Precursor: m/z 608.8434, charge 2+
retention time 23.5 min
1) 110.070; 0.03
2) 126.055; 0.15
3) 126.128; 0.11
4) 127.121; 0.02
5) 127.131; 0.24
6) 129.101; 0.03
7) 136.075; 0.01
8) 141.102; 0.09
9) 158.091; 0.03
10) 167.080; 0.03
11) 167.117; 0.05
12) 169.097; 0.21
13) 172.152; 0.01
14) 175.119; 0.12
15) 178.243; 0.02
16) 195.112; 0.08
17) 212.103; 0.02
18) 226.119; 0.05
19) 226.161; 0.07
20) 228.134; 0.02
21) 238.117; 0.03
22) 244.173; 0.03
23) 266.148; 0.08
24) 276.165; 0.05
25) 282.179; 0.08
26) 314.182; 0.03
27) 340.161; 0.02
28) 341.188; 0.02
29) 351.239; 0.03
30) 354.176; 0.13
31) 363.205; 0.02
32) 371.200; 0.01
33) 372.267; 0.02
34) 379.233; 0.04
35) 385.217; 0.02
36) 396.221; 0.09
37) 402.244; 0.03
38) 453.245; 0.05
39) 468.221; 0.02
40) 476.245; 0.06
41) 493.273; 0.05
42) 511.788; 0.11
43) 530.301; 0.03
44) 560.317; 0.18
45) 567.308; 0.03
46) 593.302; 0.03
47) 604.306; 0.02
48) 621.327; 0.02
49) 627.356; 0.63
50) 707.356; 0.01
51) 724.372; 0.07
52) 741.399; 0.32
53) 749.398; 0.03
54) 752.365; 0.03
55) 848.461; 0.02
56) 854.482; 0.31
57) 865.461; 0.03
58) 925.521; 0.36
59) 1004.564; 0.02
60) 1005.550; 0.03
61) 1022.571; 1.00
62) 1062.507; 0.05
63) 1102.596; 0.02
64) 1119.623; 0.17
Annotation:
y1 +R: 175.119
y3 +QV: 402.244
y4 +Q: 530.301
y5 +P: 627.356
y5^2: 314.182
y6 +N: 741.399
y6^2: 371.200
y7 +L: 854.482
y8 +A: 925.521
y9 +P: 1022.571
y9^2: 511.788
y10 +P: 1119.623
y10^2: 560.317
b2 +PP: 195.112
b4 +PA: 363.205
y1-17: 158.091
y3-17: 385.217
y6-17: 724.372
y9-17: 1005.550
y10-17: 1102.596
a2: 167.117
PA-28 internal: 141.102
PA internal: 169.097
NP internal: 212.103
PQ internal: 226.119
LN internal: 228.134
PPA internal: 266.148
PAL internal: 282.179
NPQ internal: 340.161
PQQ internal: 354.176
PPAL internal: 379.233
PALN internal: 396.221
LNPQ internal: 453.245
NPQQ internal: 468.221
PPALN internal: 493.273
Peptide: PPPALNPQQVR
Certainty: almost certain, 99%
Alternative assignments: none close
Chemical formula: C54H89N17O15
Precursor mass error: -0.1 ppm
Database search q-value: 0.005
From protein: Phage tail sheath family protein (KCV87_28505, A0AA45R390)
Species: Actinosynnema pretiosum
Specificity: one end was not made by the enzyme
Order not shown by the fragments: Q9-V10

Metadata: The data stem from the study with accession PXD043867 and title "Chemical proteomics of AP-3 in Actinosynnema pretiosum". Sample: Actinosynnema pretiosum. The study asks which proteins of the ansamitocin P-3 (AP-3) producer Actinosynnema pretiosum bind its own product. Cell lysates were photo-crosslinked with an AP-3-derived diazirine-alkyne probe (QG-YNE) or a control probe lacking AP-3 (dead-YNE), enriched on streptavidin, and compared by TMT 2-plex in three assays with different UV exposure times. Sample details: strain: ATCC 31280; material: mycelium cell lysate; genotype: wild type; extract: photoaffinity probe pull-down, streptavidin enrichment; tmt mix: dead-YNE control probe (126) and QG-YNE AP-3 probe (127). The digest was prepared with trypsin. MS/MS on Orbitrap Fusion Lumos, fragmentation by HCD.